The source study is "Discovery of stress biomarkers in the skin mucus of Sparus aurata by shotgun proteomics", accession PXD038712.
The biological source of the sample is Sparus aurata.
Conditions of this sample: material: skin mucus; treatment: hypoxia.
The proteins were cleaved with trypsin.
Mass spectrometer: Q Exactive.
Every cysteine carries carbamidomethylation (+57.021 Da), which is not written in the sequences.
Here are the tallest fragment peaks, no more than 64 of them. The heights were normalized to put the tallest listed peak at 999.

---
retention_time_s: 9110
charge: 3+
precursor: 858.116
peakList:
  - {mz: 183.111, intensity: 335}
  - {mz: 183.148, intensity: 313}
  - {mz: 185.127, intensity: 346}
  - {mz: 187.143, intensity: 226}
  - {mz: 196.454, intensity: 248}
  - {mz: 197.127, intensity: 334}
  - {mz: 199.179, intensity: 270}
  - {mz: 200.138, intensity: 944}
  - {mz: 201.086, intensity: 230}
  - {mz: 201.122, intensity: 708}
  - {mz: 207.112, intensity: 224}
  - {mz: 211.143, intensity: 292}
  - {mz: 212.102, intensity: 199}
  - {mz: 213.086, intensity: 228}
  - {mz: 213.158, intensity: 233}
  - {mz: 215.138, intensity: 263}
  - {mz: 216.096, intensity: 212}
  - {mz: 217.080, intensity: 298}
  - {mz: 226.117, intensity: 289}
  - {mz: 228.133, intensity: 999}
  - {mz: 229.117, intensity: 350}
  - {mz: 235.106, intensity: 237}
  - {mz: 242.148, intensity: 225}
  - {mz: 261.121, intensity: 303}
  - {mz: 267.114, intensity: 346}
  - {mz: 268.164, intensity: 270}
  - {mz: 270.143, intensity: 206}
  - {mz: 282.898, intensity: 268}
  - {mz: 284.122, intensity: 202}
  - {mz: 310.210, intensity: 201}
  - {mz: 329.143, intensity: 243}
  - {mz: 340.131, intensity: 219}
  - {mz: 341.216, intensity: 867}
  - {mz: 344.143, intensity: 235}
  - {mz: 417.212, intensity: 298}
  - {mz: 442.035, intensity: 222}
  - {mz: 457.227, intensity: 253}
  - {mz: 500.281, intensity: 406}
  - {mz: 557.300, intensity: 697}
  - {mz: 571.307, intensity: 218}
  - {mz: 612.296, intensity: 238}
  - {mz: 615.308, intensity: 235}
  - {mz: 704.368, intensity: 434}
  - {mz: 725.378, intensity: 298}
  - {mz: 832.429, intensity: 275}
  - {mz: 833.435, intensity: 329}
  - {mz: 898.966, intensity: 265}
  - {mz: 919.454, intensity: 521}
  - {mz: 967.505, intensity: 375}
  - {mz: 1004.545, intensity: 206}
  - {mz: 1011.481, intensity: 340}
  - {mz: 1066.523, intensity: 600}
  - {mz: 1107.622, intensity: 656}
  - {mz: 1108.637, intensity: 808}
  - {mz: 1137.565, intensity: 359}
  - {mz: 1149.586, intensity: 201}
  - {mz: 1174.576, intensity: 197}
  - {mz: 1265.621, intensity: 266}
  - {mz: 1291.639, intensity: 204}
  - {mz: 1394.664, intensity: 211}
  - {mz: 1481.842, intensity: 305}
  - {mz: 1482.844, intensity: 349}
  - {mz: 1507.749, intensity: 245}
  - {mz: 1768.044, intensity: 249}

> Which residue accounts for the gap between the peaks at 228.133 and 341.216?
The spacing of 113.083 matches leucine or isoleucine (L/I), whose residue mass is 113.084.

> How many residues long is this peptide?
Its length is 23 residues.

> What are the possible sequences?
NLLPAVTNELLEQAFSQFGPVER
Assignment confidence: 99%

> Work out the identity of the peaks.
| m/z | ion |
|---|---|
| 200.14 | a2 |
| 228.13 | b2 |
| 268.16 | internal PAV |
| 329.14 | internal EQA |
| 341.22 | b3 |
| 500.28 | y4 |
| 557.30 | y5 |
| 612.30 | internal PAVTNE |
| 704.37 | y6 |
| 832.43 | y7 |
| 919.45 | y8 |
| 1066.52 | y9 |
| 1137.57 | y10 |
| 1265.62 | y11 |
| 1394.66 | y12 |
| 1507.75 | y13 |

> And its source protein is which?
Paraspeckle component 1 (pspc1, A0A671YZ97), residues 165 to 187.